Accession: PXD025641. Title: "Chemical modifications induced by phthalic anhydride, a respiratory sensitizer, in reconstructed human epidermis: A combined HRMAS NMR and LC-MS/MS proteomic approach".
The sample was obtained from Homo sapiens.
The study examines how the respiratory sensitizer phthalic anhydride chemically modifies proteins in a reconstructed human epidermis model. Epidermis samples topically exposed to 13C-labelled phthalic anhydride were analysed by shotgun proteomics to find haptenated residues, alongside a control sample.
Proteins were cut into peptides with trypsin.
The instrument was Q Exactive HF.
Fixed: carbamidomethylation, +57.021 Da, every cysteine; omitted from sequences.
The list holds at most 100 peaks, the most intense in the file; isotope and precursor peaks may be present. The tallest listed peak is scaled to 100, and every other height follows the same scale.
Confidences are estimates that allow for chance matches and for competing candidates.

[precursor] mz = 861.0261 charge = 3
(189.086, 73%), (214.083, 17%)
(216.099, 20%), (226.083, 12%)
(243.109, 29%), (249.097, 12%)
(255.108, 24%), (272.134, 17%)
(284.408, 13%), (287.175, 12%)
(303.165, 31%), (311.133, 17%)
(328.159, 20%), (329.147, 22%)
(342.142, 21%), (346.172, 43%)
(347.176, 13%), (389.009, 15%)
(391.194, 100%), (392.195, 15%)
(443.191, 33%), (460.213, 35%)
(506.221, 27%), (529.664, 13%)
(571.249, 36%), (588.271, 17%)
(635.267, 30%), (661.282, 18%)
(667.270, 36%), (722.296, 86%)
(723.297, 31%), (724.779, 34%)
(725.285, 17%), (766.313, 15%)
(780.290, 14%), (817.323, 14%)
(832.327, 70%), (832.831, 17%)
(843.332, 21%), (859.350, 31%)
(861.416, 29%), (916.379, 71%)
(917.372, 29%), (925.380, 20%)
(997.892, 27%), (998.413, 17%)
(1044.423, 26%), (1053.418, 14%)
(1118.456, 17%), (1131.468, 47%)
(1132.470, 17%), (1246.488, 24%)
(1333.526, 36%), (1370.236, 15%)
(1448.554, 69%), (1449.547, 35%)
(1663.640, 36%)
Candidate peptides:
1) TSR(cit)NQGSSVSQDSDSQGHSEDSER: strong
PTMs: citrullination on R3 | Calculated monoisotopic mass: 2580.0556 Da | Cleavages seen: 17 of 23 | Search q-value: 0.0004 | Measured neutral mass: 2580.056 Da | Residues the ladder does not order: T1-S2, G6-S7, S8-V9, S10-Q11, S22-R24
Labelled peaks:
189.086 → b2
216.099 → internal SQ
243.109 → internal NQ
272.134 → internal R(cit)N
328.159 → b3-H2O
329.147 → b3-NH3
346.172 → b3
347.176 → b3 13C
391.194 → y3
392.195 → y3 13C
443.191 → b4-NH3
460.213 → b4
506.221 → y4
571.249 → b5-NH3
588.271 → b5
635.267 → y5
667.270 → y12(2+)
722.296 → y6
723.297 → y6 13C
724.779 → y13(2+)
725.285 → y13(2+) 13C
780.290 → y14-NH3(2+)
832.327 → y15(2+)
832.831 → y15(2+) 13C
859.350 → y7
916.379 → y8
925.380 → y17(2+)
1044.423 → y9
1118.456 → y21(2+)
1131.468 → y10
1132.470 → y10 13C
1246.488 → y11
1333.526 → y12
1448.554 → y13
1449.547 → y13 13C
1663.640 → y15